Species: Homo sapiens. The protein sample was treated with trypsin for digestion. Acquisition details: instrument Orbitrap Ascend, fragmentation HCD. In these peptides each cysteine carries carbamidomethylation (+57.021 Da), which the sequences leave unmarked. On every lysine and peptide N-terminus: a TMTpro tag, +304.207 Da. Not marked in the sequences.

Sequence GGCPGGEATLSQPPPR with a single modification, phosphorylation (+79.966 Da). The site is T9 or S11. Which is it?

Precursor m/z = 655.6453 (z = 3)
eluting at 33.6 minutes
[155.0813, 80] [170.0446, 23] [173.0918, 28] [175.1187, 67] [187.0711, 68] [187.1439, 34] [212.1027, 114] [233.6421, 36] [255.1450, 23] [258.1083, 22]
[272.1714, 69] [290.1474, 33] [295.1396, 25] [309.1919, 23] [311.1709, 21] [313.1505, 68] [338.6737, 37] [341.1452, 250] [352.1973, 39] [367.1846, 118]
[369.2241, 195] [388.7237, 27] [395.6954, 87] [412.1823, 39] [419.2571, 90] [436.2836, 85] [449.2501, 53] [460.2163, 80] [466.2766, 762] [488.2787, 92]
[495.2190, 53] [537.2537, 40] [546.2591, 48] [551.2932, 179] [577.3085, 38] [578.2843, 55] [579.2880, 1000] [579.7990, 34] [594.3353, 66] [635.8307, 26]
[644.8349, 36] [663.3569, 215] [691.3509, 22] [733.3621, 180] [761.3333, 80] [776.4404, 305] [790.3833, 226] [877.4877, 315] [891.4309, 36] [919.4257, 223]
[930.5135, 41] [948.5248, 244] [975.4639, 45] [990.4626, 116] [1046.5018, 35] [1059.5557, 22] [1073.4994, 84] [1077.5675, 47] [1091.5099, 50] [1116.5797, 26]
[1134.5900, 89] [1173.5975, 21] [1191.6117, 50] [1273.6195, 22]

y6 at 761.3333 and b9 at 1091.5099 can be matched with the modification on S11, but not with it on T9. The peptide is GGCPGGEATLS[Phospho]QPPPR, with the modification on S11.

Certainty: confident, 99%
Interpreted peaks: PG internal 155.0813, AT internal 173.0918, y1 175.1187, GE internal 187.0711, PGG internal 212.1027, y4^2 233.6421, y2-NH3 255.1450, GEA internal 258.1083, y2 272.1714, PGGE internal 341.1452, y3-NH3 352.1973, y3 369.2241, y7-H3PO4^2 388.7237, PGGEA internal 412.1823, b2 419.2571, y4-NH3 449.2501, y4 466.2766, a3 551.2932, y5-NH3 577.3085, b3 579.2880, y5 594.3353, y13-H3PO4^2 644.8349, y6-H3PO4 663.3569, b5 733.3621, y6 761.3333, y7-H3PO4 776.4404, b6 790.3833, y8-H3PO4 877.4877, a7 891.4309, b7 919.4257, y9-H3PO4 948.5248, y8 975.4639, b8 990.4626, y9 1046.5018, b9-H2O 1073.4994, y10-H3PO4 1077.5675, b9 1091.5099, y11-H3PO4 1134.5900, y12-H3PO4 1191.6117, b11-H3PO4 1273.6195